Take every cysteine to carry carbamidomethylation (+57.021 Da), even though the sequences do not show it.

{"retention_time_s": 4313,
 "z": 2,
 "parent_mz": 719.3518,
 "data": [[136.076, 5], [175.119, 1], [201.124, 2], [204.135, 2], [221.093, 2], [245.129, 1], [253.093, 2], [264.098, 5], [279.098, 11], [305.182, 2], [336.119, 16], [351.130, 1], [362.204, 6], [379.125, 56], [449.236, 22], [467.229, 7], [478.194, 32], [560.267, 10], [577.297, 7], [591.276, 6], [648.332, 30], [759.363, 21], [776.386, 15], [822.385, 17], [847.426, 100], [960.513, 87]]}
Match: [Carbamyl]-GYDVIAQAQSGTGK
P(correct): 0.85
Runners-up: something else - 0.15
Modified residues: carbamylation on the N-terminus
Formula: C60H96N18O23
Theoretical neutral mass: 1436.6896 Da
Precursor mass error: -0.4 ppm
Matched intensity: 90%
Bond coverage: 11 of 13
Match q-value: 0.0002
Residues whose order the peaks leave open: G1-Y2, G13-K14
Fragment annotation: 136.076 -> Imm-Y | 204.135 -> y(2) | 264.098 -> b(2) | 279.098 -> internal YD | 305.182 -> y(3) | 351.130 -> a(3) | 362.204 -> y(4) | 379.125 -> b(3) | 449.236 -> y(5) | 478.194 -> b(4) | 560.267 -> y(6)-17 | 577.297 -> y(6) | 591.276 -> b(5) | 648.332 -> y(7) | 759.363 -> y(8)-17 | 776.386 -> y(8) | 847.426 -> y(9) | 960.513 -> y(10)

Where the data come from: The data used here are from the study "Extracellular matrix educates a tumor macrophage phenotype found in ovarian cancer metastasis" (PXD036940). Sampled organism(s): Homo sapiens. The study asks whether the tumor extracellular matrix directly educates tumor-associated macrophage phenotypes in ovarian cancer omental metastasis. Patient metastatic tissues were decellularized, and their ECM composition was profiled by ECM-focused proteomics; these profiles were grouped into ECM composition groups and related to disease score and immune cell counts. Monocytes were then cultured on the decellularized tissues. Decellularized tissue sections; ECM enriched, solubilized in 8 M urea, reduced, alkylated, Lys-C and trypsin digested; label-free nanoUPLC-MS/MS (Orbitrap), Mascot search. Sample details: clinical group: ovarian cancer metastasis; extract: ECM enrichment, urea solubilization, trypsin digest. Cleaved with trypsin. Mass spectrometer used: Q Exactive.